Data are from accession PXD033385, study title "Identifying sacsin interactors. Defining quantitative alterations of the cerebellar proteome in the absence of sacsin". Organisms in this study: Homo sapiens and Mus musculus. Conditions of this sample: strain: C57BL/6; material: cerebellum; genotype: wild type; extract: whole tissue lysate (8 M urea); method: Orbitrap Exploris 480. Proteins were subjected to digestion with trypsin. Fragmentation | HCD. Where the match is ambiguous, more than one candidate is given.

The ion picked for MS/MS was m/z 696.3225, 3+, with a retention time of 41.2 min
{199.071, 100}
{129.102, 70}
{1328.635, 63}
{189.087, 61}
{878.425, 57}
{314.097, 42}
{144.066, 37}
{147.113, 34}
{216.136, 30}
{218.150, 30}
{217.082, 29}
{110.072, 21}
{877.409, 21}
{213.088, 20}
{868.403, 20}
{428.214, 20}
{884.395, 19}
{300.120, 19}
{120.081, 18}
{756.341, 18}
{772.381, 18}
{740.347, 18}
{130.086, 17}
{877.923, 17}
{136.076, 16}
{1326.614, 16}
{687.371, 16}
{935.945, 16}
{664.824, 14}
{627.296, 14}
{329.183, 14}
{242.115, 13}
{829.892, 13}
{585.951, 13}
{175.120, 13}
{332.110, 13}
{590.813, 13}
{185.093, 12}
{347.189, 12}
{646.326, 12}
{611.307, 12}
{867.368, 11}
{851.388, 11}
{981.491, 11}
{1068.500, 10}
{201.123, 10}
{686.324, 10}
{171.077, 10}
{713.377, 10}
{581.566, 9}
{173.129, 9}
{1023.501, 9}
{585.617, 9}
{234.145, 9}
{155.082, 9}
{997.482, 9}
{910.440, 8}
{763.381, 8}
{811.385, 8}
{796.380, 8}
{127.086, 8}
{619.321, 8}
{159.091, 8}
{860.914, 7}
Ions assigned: 147.113 -> y1 +K, 218.150 -> y2 +A, 347.189 -> y3 +E, 611.307 -> y5 +TY, 740.347 -> y6 +E, 868.403 -> y7 +Q, 981.491 -> y8 +L, 1068.500 -> y9 +S, 1328.635 -> y11 +P(ox)F, 664.824 -> y11++, 772.381 -> y13++ +SK, 829.892 -> y14++ +D, 878.425 -> y15++ +P, 585.951 -> y15+++, 935.945 -> y16++ +D, 217.082 -> b2 +DT, 332.110 -> b3 +D, 129.102 -> y1-H2O, 130.086 -> y1-NH3, 201.123 -> y2-NH3, 329.183 -> y3-H2O, 851.388 -> y7-NH3, 763.381 -> y13-H2O++, 199.071 -> b2-H2O, 314.097 -> b3-H2O, 189.087 -> a2, 185.093 -> internal-DP-CO, 213.088 -> internal-DP, 216.136 -> internal-SK, 300.120 -> internal-PDS, 428.214 -> internal-PDSK, 120.081 -> imm F, 136.076 -> imm Y
Potential peptides: {"DTDPDSKP(ox)FSLQETYEAK": "about even"}
Observed mass: 2085.946 Da